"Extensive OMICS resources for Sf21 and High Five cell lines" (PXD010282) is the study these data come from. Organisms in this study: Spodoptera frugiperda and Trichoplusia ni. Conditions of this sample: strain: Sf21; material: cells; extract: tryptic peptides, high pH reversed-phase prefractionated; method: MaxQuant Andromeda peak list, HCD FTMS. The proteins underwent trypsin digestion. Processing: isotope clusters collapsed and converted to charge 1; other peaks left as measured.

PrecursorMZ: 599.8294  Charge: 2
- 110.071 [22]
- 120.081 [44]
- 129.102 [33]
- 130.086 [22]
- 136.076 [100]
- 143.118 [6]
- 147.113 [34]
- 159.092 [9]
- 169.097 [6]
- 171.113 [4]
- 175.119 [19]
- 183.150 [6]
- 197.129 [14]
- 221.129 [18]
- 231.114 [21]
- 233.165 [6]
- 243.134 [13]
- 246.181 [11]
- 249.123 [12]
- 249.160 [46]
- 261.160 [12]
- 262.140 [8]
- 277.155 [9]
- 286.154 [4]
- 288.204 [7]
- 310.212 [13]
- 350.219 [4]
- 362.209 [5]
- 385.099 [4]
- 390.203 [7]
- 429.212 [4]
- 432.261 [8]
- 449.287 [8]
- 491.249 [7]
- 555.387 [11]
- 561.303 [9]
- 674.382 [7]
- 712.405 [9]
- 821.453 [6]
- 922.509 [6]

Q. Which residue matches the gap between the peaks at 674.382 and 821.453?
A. Observed 147.071, residue mass 147.068, matched to phenylalanine (F).

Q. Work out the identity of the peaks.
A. y1 +K 147.113, y2 +V 246.181, y3 +W 432.261, y4 +E 561.303, y5 +I 674.382, y6 +F 821.453, y7 +T 922.509, b2 +LY 277.155, y1-H2O 129.102, y1-NH3 130.086, a2 249.160, internal-TF-CO 221.129, internal-TF-H2O 231.114, internal-FI-CO 233.165, internal-IE 243.134, internal-TF 249.123, internal-FI 261.160, internal-WV 286.154, internal-TFI 362.209, internal-FIE 390.203, internal-IEW 429.212, internal-TFIE 491.249, immonium F 120.081, immonium Y 136.076, immonium W 159.092

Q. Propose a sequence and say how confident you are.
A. LYTFIEWVK
Reliability: confident, 99%
Could also be: none found

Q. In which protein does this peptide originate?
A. leucine--tRNA ligase (SFRICE_013336, A0A2H1W166, Spodoptera frugiperda), residues 772 to 780 (shared; other genes: 2).